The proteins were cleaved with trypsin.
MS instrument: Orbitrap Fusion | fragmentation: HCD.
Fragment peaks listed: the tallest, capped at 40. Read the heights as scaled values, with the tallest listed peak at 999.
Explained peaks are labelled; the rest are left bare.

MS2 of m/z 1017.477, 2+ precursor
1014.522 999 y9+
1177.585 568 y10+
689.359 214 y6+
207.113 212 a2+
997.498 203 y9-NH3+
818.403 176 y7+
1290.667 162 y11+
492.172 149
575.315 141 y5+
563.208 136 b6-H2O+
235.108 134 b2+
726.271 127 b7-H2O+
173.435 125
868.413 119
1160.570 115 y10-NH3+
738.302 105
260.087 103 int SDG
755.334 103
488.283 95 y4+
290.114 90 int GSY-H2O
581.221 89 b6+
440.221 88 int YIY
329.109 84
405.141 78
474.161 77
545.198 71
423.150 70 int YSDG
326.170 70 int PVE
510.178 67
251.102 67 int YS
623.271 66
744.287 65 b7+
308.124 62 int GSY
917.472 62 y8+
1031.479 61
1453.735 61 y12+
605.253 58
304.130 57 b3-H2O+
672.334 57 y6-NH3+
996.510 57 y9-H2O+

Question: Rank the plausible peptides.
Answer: AYSDGSYIYPVENSNNIK
P(correct): 0.99